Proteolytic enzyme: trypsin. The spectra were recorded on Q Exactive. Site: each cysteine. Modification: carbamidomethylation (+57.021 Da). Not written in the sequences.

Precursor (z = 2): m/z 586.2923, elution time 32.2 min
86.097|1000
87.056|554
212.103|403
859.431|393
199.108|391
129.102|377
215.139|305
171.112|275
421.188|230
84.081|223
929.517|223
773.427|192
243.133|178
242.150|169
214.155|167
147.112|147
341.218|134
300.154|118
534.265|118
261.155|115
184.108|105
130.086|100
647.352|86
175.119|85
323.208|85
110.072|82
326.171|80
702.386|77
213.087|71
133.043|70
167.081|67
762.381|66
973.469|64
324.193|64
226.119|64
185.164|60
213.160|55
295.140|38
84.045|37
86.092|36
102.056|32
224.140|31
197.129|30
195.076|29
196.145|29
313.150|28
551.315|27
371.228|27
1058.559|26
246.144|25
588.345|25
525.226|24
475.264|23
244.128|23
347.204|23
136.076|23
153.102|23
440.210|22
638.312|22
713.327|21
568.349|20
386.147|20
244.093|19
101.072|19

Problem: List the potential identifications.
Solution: TPNPDILCNK
Confidence: 99%

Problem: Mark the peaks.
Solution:
84.081	imm. K-NH3
86.097	imm. L/I
87.056	imm. N
129.102	y1-H2O
130.086	y1-NH3
133.043	imm. C(cam)
147.112	y1
171.112	a2
184.108	int(PN-CO)
199.108	b2
212.103	int(PN)
213.087	int(PD)
244.128	y2-NH3
261.155	y2
295.140	b3-H2O
313.150	b3
326.171	int(PDI)
421.188	y3
440.210	int(NPDI)
525.226	b5
534.265	y4
638.312	b6
647.352	y5
713.327	int(PDILCN)
762.381	y6
859.431	y7
973.469	y8
Likely interfering peptide: IEGVANLQATR [z=2] - y1 175.119, b2 243.133, b3 300.154, y3 347.204, y4 475.264, y5 588.345, y6 702.386, y7 773.427, y9 929.517, y10 1058.559